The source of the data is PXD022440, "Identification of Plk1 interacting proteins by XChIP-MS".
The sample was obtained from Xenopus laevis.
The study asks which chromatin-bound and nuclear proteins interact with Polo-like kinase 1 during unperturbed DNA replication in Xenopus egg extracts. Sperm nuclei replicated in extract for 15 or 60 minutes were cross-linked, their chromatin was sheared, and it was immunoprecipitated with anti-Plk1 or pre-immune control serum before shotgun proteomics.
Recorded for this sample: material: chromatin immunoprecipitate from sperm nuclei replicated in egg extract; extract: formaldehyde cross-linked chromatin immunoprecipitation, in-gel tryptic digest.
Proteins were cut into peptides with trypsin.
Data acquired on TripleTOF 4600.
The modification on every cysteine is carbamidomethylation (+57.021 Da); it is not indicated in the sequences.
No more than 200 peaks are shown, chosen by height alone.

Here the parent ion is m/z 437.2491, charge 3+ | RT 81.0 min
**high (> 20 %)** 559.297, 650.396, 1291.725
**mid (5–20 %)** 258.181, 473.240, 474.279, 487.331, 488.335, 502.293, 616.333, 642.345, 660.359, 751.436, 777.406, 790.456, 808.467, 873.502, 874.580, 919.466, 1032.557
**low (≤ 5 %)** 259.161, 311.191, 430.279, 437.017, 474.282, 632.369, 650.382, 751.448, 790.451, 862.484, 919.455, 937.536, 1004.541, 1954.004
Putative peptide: RTPFGTYGGLLK
Assignment confidence: highly likely
Other possibilities: none
Calculated monoisotopic mass: 1308.7190 Da | Observed mass: 1308.725 Da
Peaks accounted for:
487.331  y5
650.382  y6
751.436  y7
808.467  y8
559.297  b5
660.359  b6
790.451  y8-H2O
937.536  y9-H2O
642.345  b6-H2O
919.455  b9-H2O
488.335  y5 13C